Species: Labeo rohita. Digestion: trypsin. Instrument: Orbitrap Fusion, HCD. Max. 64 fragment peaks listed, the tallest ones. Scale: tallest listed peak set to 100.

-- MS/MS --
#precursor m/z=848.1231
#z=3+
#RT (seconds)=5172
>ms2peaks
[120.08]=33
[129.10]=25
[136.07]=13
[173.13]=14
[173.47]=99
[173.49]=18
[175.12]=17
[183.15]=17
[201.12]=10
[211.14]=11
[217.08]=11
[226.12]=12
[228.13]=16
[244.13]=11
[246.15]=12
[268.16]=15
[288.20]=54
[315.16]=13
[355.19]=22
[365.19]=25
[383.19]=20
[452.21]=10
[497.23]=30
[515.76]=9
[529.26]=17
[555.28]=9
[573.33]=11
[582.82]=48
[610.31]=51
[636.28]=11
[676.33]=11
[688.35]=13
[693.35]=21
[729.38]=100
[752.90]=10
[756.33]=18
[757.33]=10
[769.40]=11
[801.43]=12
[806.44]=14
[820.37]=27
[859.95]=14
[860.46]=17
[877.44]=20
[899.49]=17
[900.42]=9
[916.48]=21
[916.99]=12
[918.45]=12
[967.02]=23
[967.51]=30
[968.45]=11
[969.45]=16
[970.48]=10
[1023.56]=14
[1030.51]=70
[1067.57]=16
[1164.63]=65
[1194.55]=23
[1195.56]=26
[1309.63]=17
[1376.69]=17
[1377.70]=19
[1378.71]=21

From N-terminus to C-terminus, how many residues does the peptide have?
25 residues.

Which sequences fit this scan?
[-17.0265]-QASLNLTIVDKPDPPAGIPAASDIR (almost certain, 99%)

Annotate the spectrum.
729.38 y7, 1164.63 y12, 288.20 y2, 610.31 b6, 582.82 y12²⁺, 497.23 b5, 365.19 y7²⁺, 967.02 y19²⁺, 355.19 a4, 693.35 b7-H2O, 1378.71 b13, 383.19 b4, 860.46 y17²⁺ M+1, 899.49 y9, 183.15 int IP-CO, 175.12 y1, 1067.57 y11, 228.13 int LN, 268.16 int GIP, 1023.56 y20²⁺, 173.13 int SL-CO, 859.95 y17²⁺, 806.44 b8-H2O, 315.16 int SLN, 226.12 int PAG, 244.13 int DK, 211.14 int IP, 752.90 y15²⁺, 201.12 int SL

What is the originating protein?
Myosin light chain kinase, smooth muscle (H4Q32_011874, A0ABQ8MKI5), residues 442 to 466 (other genes whose proteins hold it: 1).

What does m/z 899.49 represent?
The peak at m/z 899.49 comes from y9, that is, the last 9 residues (GIPAASDIR), charge 1+.

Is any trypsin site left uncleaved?
Zero.